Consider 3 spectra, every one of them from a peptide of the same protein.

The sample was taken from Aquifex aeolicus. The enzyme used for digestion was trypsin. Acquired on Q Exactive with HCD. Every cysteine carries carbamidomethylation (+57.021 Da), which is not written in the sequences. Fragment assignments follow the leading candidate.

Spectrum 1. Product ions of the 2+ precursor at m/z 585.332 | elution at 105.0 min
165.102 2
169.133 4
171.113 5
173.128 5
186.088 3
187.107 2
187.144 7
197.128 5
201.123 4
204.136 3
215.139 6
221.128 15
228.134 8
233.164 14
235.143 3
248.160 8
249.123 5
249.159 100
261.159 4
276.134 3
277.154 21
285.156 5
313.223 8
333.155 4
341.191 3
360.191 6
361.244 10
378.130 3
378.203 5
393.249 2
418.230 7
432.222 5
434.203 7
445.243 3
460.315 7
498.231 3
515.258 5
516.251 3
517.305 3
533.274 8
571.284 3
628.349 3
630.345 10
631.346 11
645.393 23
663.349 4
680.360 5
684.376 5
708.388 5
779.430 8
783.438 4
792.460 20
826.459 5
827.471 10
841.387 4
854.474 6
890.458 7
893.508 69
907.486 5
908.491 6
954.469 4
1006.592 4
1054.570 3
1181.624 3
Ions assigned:
| m/z | ion |
|---|---|
| 248.160 | y2 +TK |
| 361.244 | y3 +I |
| 460.315 | y4 +V |
| 645.393 | y6 +GQ |
| 792.460 | y7 +F |
| 893.508 | y8 +T |
| 1006.592 | y9 +I |
| 277.154 | b2 +YI |
| 378.203 | b3 +T |
| 360.191 | b3-H2O |
| 249.159 | a2 |
| 186.088 | int(GQ) |
| 187.144 | int(IT-CO) |
| 197.128 | int(IT-H2O) |
| 215.139 | int(IT) |
| 221.128 | int(TF-CO) |
| 228.134 | int(QV) |
| 249.123 | int(TF) |
| 285.156 | int(GQV) |
| 333.155 | int(FGQ) |
| 432.222 | int(FGQV) |
| 434.203 | int(TFGQ) |
Possible identities:
1. YITFGQVITK [99%]

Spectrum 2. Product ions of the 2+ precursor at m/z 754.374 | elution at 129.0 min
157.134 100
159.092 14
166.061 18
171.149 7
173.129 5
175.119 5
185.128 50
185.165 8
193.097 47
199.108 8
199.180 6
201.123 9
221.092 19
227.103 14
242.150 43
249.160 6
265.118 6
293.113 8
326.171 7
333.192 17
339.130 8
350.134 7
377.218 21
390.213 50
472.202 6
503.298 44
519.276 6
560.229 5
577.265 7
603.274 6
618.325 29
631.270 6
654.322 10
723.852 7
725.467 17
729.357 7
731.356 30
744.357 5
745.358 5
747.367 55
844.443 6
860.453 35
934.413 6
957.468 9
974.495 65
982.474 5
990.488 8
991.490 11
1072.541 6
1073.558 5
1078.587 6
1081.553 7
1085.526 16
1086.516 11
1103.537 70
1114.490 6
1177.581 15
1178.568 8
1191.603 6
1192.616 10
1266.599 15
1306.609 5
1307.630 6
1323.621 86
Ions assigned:
| m/z | ion |
|---|---|
| 333.192 | y2 +WK |
| 390.213 | y3 +G |
| 503.298 | y4 +I |
| 618.325 | y5 +D |
| 747.367 | y6 +E |
| 860.453 | y7 +L |
| 974.495 | y8 +N |
| 1103.537 | y9 +E |
| 1266.599 | y10 +Y |
| 1323.621 | y11 +G |
| 185.128 | b2 +AL |
| 242.150 | b3 +G |
| 729.357 | y6-H2O |
| 957.468 | y8-NH3 |
| 1085.526 | y9-H2O |
| 1086.516 | y9-NH3 |
| 631.270 | b6-NH3 |
| 744.357 | b7-NH3 |
| 157.134 | a2 |
| 193.097 | int(GY-CO) |
| 221.092 | int(GY) |
| 265.118 | int(YE-CO) |
| 293.113 | int(YE) |
| 350.134 | int(GYE) |
| 472.202 | int(NLED) |
| 159.092 | Imm-W |
Possible identities:
1. ALGYENLEDIGWK [99%]

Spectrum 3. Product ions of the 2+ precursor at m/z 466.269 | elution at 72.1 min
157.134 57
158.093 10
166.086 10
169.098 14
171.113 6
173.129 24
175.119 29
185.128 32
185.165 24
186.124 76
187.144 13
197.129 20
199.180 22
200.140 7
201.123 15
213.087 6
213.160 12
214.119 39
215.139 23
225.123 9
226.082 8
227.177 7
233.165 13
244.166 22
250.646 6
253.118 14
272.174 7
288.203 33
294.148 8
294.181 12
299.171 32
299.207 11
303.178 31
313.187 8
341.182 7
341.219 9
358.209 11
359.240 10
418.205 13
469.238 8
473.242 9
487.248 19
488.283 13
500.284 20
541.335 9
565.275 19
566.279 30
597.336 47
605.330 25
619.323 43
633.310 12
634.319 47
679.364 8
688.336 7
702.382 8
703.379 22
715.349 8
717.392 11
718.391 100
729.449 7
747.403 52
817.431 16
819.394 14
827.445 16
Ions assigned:
| m/z | ion |
|---|---|
| 244.166 | y2 +PK |
| 358.209 | y3 +N |
| 487.248 | y4 +E |
| 634.319 | y5 +F |
| 747.403 | y6 +L |
| 185.128 | b2 +AL |
| 341.182 | y3-NH3 |
| 469.238 | y4-H2O |
| 157.134 | a2 |
Possible identities:
1. ALLFENPK [90%]
Probable co-eluting peptide: NVVMEALR/2 at m/z 466.26, with y1 175.119, b2 214.119, y2 288.203, b3 313.187, y3 359.240, y4 488.283, y5 619.323, y6 718.391

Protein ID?
Uncharacterized protein aq_1612 (aq_1612, O67542).

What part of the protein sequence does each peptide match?
ALLFENPK (50-57), ALGYENLEDIGWK (77-89), YITFGQVITK (155-164).

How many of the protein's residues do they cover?
31 of 486 residues (6%).